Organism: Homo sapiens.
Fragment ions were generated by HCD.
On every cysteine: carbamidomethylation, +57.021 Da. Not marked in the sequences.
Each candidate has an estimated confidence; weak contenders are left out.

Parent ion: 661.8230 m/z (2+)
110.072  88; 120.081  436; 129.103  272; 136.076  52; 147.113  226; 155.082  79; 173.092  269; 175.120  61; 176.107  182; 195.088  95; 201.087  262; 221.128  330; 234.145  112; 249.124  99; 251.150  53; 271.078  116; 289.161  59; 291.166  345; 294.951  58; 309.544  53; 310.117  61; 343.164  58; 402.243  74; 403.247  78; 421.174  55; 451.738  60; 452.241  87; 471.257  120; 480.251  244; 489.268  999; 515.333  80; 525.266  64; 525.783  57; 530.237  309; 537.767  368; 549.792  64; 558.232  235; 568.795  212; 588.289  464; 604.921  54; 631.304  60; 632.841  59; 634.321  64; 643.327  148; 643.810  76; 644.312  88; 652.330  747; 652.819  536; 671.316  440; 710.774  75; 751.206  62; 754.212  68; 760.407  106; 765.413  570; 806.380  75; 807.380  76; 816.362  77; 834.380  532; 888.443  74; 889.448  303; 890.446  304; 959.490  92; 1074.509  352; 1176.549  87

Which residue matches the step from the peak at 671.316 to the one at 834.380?
Between the peaks lies a gap of 163.064, matching tyrosine (Y), for which the residue mass is 163.063.

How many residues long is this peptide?
12 amino acid residues.

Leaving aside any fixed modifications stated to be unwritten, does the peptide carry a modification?
Yep: deamidation on N3.

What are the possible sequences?
FTN(+0.98)GHLYPTGSK, secure, 99%

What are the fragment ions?
110.072 -> imm(H), 120.081 -> imm(F), 129.103 -> y1-H2O, 136.076 -> imm(Y), 147.113 -> y1, 195.088 -> int. GH, 221.128 -> a2, 234.145 -> y2, 249.124 -> b2, 251.150 -> int. HL, 291.166 -> y3, 310.117 -> int. N(+0.98)GH, 343.164 -> int. PTGS, 421.174 -> b4, 451.738 -> y8++, 471.257 -> y5-H2O, 480.251 -> y9++, 489.268 -> y5, 530.237 -> a5, 537.767 -> y10++, 558.232 -> b5, 588.289 -> y11++, 634.321 -> y6-H2O, 652.330 -> y6, 652.819 -> prec-H2O++, 671.316 -> b6, 765.413 -> y7, 806.380 -> a7, 807.380 -> a7 M+1, 816.362 -> b7-H2O, 834.380 -> b7, 959.490 -> y9

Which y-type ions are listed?
y1, y2, y3, y5, y6, y7, y8, y9, y10 and y11.

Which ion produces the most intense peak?
The peak at m/z 489.268 is assigned to y5, which represents the last 5 residues (PTGSK), charge 1+.